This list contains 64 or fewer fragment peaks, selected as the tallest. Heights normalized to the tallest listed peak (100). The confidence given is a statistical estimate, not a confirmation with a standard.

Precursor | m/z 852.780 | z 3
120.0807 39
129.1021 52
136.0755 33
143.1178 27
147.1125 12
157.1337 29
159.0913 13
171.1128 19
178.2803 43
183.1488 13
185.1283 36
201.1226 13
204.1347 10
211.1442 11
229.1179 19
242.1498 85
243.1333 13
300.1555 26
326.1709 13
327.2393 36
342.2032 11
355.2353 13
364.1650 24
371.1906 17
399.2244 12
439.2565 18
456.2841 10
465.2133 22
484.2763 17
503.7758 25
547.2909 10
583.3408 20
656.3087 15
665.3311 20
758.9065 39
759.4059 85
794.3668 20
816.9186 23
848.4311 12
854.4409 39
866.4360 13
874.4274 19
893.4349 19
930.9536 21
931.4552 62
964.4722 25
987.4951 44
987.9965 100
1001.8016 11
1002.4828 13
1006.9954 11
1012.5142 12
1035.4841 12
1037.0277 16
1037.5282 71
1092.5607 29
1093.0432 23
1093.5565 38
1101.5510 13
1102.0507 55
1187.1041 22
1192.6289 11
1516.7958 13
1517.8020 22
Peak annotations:
147.11: y1 +K
204.13: y2 +G
364.17: y3 +C(+57.02)
465.21: y4 +T
665.33: y6 +SL
794.37: y7 +E
893.43: y8 +V
964.47: y9 +A
1092.56: y10 +K
1516.80: y14
758.91: y14^2
930.95: y17^2 +NDD
987.50: y18^2 +L
1037.03: y19^2 +V
1101.55: y20^2 +E
185.13: b2 +LA
242.15: b3 +G
355.24: b4 +L
484.28: b5 +E
583.34: b6 +V
129.10: y1-H2O
1093.04: y20-NH3^2
157.13: a2
327.24: a4
456.28: a5
300.16: internal-GLE
326.17: internal-PDL
342.20: internal-LEV
371.19: internal-AGLE
399.22: internal-GLEV
988.00: y18^2 M+1
1093.56: y10 M+1
1517.80: y14 M+1
Assignment: LAGLEVLNDDPDLVKAVESLTC(+57.02)GK (almost certain)
Mods: carbamidomethylation on C22
Elemental formula: C110H186N28O39S
Bonds covered: 16 of 23
Protein match: Tudor domain-containing protein 7 (Tdrd7, Q8K1H1)
Location: 567-590
Protein's organism: Mus musculus

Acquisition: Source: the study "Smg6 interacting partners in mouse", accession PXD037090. The specimen is from Mus musculus. Enzyme used for proteolysis: trypsin. MS2 spectra: HCD, acquired on LTQ Orbitrap Elite.